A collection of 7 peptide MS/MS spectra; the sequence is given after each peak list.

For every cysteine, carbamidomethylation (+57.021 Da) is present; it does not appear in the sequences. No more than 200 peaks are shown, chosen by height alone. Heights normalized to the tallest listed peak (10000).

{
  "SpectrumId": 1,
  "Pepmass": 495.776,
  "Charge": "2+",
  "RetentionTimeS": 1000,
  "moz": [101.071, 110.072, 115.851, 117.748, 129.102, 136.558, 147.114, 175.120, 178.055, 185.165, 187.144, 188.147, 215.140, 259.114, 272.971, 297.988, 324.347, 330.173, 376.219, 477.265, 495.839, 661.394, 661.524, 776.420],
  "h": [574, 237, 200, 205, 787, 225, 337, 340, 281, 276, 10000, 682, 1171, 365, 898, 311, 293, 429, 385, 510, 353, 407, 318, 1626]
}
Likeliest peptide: TIDAITSAAK
Match confidence: almost certain, 99%
Modifications: none; Calculated mass: 989.5393 Da; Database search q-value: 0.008; Residues whose order the peaks leave open: T1-I2, A4-I5, S7-A9
Fragment annotation: y1 (147.11) | y4 (376.22) | y5 (477.27) | y7 (661.39) | y8 (776.42) | b2 (215.14) | b3 (330.17) | y1-H2O (129.10) | a2 (187.14) | a2 isotope (188.15)

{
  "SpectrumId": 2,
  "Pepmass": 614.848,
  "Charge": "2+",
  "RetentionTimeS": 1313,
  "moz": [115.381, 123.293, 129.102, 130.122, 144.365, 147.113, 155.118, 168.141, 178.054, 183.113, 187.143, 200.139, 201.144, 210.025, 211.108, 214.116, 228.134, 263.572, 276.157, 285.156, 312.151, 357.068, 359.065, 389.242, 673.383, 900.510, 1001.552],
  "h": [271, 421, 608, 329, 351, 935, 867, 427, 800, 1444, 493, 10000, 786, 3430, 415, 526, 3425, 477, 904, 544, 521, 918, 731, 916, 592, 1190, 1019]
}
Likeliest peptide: NLTGAVNAVIEK
Match confidence: almost certain, 99%
Modifications: none; Calculated mass: 1227.6823 Da; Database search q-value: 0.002; Residues whose order the peaks leave open: N1-L2, G4-V6, N7-V9
Fragment annotation: y1 (147.11) | y2 (276.16) | y3 (389.24) | y6 (673.38) | y9 (900.51) | y10 (1001.55) | b2 (228.13) | y1-H2O (129.10) | b2-NH3 (211.11) | b3-NH3 (312.15) | a2 (200.14) | int(VN) (214.12) | int(AVN) (285.16) | a2 isotope (201.14)

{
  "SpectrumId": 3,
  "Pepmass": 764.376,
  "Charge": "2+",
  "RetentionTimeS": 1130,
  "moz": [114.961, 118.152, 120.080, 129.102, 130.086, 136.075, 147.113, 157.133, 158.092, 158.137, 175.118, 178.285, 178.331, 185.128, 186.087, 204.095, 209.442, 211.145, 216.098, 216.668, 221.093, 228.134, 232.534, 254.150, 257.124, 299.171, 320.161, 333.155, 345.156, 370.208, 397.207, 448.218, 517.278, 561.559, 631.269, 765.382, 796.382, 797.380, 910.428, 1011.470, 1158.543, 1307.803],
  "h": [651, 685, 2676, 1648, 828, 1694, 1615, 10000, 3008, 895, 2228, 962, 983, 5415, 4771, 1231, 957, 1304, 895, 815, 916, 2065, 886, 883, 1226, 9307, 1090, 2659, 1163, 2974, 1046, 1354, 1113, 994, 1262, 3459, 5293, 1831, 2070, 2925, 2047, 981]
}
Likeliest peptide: AINAFTNPSTNSYK
Match confidence: almost certain, 99%
Modifications: none; Calculated mass: 1526.7365 Da; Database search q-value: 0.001; Residues whose order the peaks leave open: A1-I2, P8-N11, S12-Y13
Fragment annotation: y1 (147.11) | y3 (397.21) | y7 (796.38) | y8 (910.43) | y9 (1011.47) | y10 (1158.54) | b2 (185.13) | b3 (299.17) | b4 (370.21) | b5 (517.28) | y1-H2O (129.10) | y1-NH3 (130.09) | a2 (157.13) | int(NA-CO) (158.09) | int(NA) (186.09) | int(TN) (216.10) | int(IN) (228.13) | int(AFT) (320.16) | int(NAF) (333.16) | imm(F) (120.08) | imm(Y) (136.08) | a2 isotope (158.14) | y7 isotope (797.38)

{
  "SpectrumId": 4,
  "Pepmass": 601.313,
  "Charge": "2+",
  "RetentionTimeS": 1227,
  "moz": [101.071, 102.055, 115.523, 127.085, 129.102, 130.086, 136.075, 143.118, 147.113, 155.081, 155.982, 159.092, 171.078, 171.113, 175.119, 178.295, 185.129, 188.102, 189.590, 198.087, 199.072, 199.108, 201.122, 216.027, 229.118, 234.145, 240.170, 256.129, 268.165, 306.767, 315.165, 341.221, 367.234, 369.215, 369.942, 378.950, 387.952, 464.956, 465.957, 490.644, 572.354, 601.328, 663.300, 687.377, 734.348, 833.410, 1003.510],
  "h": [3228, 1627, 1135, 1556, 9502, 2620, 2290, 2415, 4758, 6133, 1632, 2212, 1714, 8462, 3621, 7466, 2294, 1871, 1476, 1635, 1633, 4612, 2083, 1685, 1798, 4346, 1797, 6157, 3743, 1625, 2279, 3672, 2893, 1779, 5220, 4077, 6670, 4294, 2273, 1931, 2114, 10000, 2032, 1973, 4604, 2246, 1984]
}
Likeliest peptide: TPGLVAGDAWSK
Match confidence: almost certain, 99%
Modifications: none; Calculated mass: 1200.6139 Da; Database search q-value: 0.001; Residues whose order the peaks leave open: T1-P2, A6-W10
Fragment annotation: y1 (147.11) | y2 (234.15) | y7 (734.35) | y8 (833.41) | b2 (199.11) | b3 (256.13) | b4 (369.22) | y1-H2O (129.10) | y1-NH3 (130.09) | a2 (171.11) | a4 (341.22) | int(PGL) (268.17) | int(PGLV) (367.23) | imm(W) (159.09)

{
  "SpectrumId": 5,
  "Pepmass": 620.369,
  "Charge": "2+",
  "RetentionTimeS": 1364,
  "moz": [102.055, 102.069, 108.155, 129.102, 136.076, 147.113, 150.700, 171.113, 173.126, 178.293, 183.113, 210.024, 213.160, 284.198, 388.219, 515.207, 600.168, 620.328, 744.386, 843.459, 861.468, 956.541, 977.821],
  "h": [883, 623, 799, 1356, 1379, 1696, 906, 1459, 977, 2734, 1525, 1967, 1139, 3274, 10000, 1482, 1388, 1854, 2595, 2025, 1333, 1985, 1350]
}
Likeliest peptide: GLILVEGAVPGSK
Match confidence: almost certain, 99%
Modifications: none; Calculated mass: 1238.7234 Da; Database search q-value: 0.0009; Residues whose order the peaks leave open: G1-L2, E6-V9, P10-S12
Fragment annotation: y1 (147.11) | y4 (388.22) | y8 (744.39) | y9 (843.46) | y10 (956.54) | b2 (171.11) | b3 (284.20) | y1-H2O (129.10) | int(LV) (213.16) | imm(E) (102.06)

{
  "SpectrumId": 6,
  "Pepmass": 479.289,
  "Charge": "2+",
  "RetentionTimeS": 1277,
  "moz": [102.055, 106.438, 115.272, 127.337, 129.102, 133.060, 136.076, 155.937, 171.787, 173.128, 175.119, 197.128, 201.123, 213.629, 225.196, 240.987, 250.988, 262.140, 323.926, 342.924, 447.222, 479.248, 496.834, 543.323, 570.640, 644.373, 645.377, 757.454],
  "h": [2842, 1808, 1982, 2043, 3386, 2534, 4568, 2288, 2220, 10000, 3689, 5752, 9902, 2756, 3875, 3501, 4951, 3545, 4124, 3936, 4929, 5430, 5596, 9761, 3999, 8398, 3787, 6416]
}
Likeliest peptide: ISITSPLAR
Match confidence: highly likely, 85%
Modifications: none; Calculated mass: 956.5655 Da; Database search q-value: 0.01; Residues whose order the peaks leave open: I1-S2, S5-A8
Fragment annotation: y1 (175.12) | y5 (543.32) | y6 (644.37) | y7 (757.45) | b2 (201.12) | a2 (173.13) | y6 isotope (645.38)

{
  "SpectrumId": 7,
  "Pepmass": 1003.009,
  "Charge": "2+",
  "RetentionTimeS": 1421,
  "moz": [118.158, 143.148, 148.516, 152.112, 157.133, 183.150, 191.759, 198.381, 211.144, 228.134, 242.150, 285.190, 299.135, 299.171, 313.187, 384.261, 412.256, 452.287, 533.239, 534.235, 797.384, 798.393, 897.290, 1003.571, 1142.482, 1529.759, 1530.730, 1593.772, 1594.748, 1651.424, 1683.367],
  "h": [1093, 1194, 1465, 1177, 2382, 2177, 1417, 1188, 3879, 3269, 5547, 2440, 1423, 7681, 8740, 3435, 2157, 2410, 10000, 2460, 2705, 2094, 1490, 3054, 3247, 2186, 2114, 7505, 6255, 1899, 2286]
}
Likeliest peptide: AIGAVPLIQGEYM[Oxidation]IPCEK
Match confidence: highly likely, 90%
Modifications: oxidation on M13; Calculated mass: 2004.0060 Da; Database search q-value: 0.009; Residues whose order the peaks leave open: A1-G3, P6-Q9, G10-I14, P15-K18
Fragment annotation: y4 (533.24) | y9 (1142.48) | y13 (1593.77) | y13^2+ (797.38) | b3 (242.15) | b4 (313.19) | b5 (412.26) | y13-CH4SO (1529.76) | a2 (157.13) | a4 (285.19) | a5 (384.26) | int(PL-CO) (183.15) | int(PL) (211.14) | int(GAV) (228.13) | int(IQG) (299.17) | int(PLIQ) (452.29)

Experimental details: Protease used: trypsin. Measurements were performed with Orbitrap Fusion Lumos as the instrument.